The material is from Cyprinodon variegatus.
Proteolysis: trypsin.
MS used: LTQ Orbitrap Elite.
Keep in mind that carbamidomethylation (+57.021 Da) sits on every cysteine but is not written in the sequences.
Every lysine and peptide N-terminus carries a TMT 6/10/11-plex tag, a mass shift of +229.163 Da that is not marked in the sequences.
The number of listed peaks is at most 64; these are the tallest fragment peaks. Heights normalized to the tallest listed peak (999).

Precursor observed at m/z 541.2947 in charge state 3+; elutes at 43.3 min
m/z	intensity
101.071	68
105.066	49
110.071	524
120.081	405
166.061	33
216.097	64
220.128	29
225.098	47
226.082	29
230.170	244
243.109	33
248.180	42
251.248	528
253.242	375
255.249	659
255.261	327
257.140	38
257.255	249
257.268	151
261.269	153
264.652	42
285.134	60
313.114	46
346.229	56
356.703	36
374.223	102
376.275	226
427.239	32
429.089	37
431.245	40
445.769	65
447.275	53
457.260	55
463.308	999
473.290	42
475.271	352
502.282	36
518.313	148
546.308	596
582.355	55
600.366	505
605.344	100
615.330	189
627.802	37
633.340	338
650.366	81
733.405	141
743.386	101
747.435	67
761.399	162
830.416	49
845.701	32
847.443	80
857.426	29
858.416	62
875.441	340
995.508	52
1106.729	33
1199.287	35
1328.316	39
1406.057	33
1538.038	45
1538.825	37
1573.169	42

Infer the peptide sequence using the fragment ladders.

The uncharged mass of the precursor at m/z 541.2947 (3+) is 1620.862 Da.

The y series goes from the C-terminus, and its starting value is water plus a proton (19.018):
y1 376.275: +357.257 = K(+229.16)
y2 463.308: +87.033 = S
y3 600.366: +137.058 = H
y4 747.435: +147.069 = F
Delta mass, final y ion to intact peptide (MH+): 874.43 = an unresolved gap

Stepping through the b ions from the N-terminus, beginning from a proton (1.007):
b2 374.223: +373.216 = a gap, perhaps G + S, after taking off the terminal +229.16
b3 475.271: +101.048 = T
b4 546.308: +71.037 = A
b5 633.340: +87.032 = S
b6 761.399: +128.059 = Q
b7 875.441: +114.042 = N

Result: <gap 373.216>TASQNFHSK, incomplete where a mass is shown.

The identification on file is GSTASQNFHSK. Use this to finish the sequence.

(+229.16)-GS accounts for the 373.216 gap (calc. 373.216).
The peptide's calculated mass is 1620.863 Da.

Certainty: 0.99
Fragment ions: 101.071 is Imm-Q, 110.071 is Imm-H, 120.081 is Imm-F, 216.097 is internal SQ, 225.098 is internal HS, 230.170 is whole tag, 243.109 is internal QN, 257.140 is internal FH-CO, 285.134 is internal FH, 346.229 is a2+, 374.223 is b2+, 376.275 is y1+, 431.245 is y5++, 447.275 is a3+, 457.260 is b3-H2O+, 463.308 is y2+, 475.271 is b3+, 518.313 is a4+, 546.308 is b4+, 582.355 is y3-H2O+, 600.366 is y3+, 605.344 is a5+, 615.330 is b5-H2O+, 633.340 is b5+, 733.405 is a6+, 743.386 is b6-H2O+, 747.435 is y4+, 761.399 is b6+, 847.443 is a7+, 857.426 is b7-H2O+, 858.416 is b7-NH3+, 875.441 is b7+